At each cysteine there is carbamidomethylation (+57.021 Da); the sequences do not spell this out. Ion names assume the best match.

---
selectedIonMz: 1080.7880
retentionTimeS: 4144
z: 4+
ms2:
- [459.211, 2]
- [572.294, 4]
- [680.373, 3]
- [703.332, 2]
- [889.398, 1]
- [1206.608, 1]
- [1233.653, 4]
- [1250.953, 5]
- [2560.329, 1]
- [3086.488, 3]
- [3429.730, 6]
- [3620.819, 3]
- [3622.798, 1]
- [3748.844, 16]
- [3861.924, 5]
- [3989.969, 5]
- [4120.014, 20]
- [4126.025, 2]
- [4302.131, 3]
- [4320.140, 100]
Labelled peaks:
* 680.373 = y6+
* 1233.653 = y11+
* 2560.329 = y22+
* 1206.608 = y31+++
* 3748.844 = y32+ +M
* 3861.924 = y33+ +L
* 4120.014 = y35+ +EE
* 459.211 = b4+
* 572.294 = b5+ +L
* 703.332 = b6+ +M
* 889.398 = b8+ +DA
* 4320.140 = precursor+
Ranked matches:
  TVEELMDAVDTWIEQPVRDQDKPFLMPIEDVFSITGR	low
Measured neutral mass: 4319.123 Da

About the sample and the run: Species: Chryseobacterium nematophagum. Sample details: material: culture supernatant (secreted proteins); time: overnight culture; extract: TCA precipitation. The sample was digested using trypsin. Mass spectrometer used: timsTOF HT.